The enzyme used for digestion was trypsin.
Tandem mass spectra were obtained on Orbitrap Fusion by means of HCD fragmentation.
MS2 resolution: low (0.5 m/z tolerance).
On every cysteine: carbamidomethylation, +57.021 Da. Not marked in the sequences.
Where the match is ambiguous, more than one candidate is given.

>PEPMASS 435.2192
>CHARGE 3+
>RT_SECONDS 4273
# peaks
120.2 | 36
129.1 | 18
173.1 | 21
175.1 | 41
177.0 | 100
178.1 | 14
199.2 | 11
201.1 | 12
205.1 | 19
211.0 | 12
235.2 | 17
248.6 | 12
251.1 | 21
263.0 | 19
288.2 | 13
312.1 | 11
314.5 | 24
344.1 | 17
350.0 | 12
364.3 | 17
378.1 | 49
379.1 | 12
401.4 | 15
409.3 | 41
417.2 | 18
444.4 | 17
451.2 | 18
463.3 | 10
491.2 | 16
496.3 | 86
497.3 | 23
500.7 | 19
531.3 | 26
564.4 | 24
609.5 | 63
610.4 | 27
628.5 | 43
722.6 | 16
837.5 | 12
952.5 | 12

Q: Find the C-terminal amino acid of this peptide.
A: R (arginine).

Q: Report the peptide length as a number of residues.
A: Residue count: 11.

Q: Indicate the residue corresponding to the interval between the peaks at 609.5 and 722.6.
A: Observed difference: 113.1. Matching residue: leucine or isoleucine (L/I). Residue mass: 113.1.

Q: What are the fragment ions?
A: y1 175.1, y2 312.1, y3 409.3, y4 496.3, y4^2 248.6, y5 609.5, y6 722.6, y7 837.5, y8 952.5, b2 205.1, a2 177.0, F immonium 120.2, y4 M+1 497.3, y5 M+1 610.4

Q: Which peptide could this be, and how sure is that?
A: GFFDDLISPHR [99%]